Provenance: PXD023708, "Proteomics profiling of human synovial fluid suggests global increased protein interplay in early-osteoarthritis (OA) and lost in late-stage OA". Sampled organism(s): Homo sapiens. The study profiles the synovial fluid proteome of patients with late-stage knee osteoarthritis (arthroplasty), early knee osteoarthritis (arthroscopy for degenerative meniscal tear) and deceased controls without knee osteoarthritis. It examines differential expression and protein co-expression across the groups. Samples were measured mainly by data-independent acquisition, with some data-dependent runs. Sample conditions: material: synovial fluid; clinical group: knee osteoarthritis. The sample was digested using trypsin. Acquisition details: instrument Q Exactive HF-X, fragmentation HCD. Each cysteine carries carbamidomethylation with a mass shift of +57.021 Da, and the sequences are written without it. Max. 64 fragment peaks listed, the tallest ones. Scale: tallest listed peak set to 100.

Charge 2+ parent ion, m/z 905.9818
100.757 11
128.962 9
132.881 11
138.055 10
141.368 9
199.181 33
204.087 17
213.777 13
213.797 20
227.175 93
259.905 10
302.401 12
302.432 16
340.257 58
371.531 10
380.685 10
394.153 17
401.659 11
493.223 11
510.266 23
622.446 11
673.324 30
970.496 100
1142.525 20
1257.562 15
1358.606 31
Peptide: IILLTDGDPTVGETNPR
Estimated probability: 90%
Modifications: none
Molecular formula: C78H131N21O28
Monoisotopic mass: 1809.9472 Da
Bond coverage: 7 of 16
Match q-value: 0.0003
Species: Homo sapiens
Neutral mass: 1809.949 Da
Residues the ladder does not order: G7-D8, P9-V11, G12-R17
Matched peaks: 673.324 [y6]; 970.496 [y9]; 1142.525 [y11]; 1257.562 [y12]; 1358.606 [y13]; 227.175 [b2]; 340.257 [b3]; 199.181 [a2]